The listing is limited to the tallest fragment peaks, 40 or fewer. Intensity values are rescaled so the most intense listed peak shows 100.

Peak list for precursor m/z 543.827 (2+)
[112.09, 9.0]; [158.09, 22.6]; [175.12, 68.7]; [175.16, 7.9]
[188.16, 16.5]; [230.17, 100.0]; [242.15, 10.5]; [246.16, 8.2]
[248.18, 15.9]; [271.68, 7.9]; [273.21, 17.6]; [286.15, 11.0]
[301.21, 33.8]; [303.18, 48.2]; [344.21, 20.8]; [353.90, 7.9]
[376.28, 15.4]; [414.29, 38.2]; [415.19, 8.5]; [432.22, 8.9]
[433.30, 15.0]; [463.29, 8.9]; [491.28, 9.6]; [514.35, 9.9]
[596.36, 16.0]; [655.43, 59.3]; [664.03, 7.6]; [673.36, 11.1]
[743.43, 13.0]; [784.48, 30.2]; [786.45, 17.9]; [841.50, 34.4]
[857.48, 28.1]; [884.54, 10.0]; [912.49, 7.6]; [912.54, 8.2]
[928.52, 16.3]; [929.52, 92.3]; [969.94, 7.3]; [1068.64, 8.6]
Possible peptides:
#1 [TMT6plex]-ALQLEGAR	0.99
Monoisotopic mass: 1085.6396 Da | Explained intensity: 64% | Bond coverage: 6 of 7 | Protein match: Huntingtin-interacting protein 1-related protein (Hip1r, Q9JKY5) | Precursor neutral mass: 1085.639 Da
Ion assignments:
immonium R-NH3	112.09
y1-NH3	158.09
y1	175.12
cleaved tag	230.17
int LQ	242.15
y2	246.16
a1	273.21
y3-NH3	286.15
b1	301.21
y3	303.18
b2	414.29
y4-NH3	415.19
y4	432.22
a3	514.35
b4	655.43
y6	673.36
b5	784.48
y7	786.45
b6	841.50
a7	884.54
b7	912.54

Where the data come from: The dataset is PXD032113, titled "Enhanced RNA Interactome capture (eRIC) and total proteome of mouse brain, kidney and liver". The sample was taken from Mus musculus. Sample details: strain: C57BL/6J; genotype: wild type. Proteins were digested with trypsin. Data acquired on Orbitrap Fusion Lumos.